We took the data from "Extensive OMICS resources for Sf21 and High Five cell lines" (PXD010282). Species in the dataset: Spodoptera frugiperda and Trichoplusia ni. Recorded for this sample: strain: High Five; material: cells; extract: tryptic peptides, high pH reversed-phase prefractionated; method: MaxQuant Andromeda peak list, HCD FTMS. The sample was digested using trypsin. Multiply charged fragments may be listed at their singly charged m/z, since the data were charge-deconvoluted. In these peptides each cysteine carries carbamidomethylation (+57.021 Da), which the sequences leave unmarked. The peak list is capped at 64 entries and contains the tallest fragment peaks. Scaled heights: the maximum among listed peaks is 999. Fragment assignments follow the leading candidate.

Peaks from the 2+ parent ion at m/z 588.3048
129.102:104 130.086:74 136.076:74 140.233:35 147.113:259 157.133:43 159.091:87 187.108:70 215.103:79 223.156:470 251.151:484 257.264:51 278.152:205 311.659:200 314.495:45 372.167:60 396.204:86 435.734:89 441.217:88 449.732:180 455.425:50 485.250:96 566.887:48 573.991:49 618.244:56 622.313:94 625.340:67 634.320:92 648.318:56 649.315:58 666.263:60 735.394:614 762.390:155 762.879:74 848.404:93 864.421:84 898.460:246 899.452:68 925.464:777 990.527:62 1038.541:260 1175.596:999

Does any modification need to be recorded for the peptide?
Negative.

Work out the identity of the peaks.
y1 = 147.11, y2 = 278.15, y3 = 441.22, y5 = 625.34, y6 = 762.39, y7 = 925.46, y8 = 1038.54, b2 = 251.15, b5 = 622.31, b5 2+ = 311.66, b6 = 735.39, b7 = 898.46, b7 2+ = 449.73, y1-H2O = 129.10, y1-NH3 = 130.09, b3-H2O = 396.20, a2 = 223.16, parent = 1175.60, internal YHA = 372.17, internal LYHA = 485.25, immonium Y = 136.08

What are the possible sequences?
HLYHALYMK
Probability correct: 99%

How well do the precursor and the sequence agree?
Expected m/z 588.3051; deviation -0.6 ppm.

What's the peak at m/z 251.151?
m/z 251.151 is identified as b2, representing the first 2 residues (HL), charge 1+.

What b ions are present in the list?
b2, b5, b6 and b7.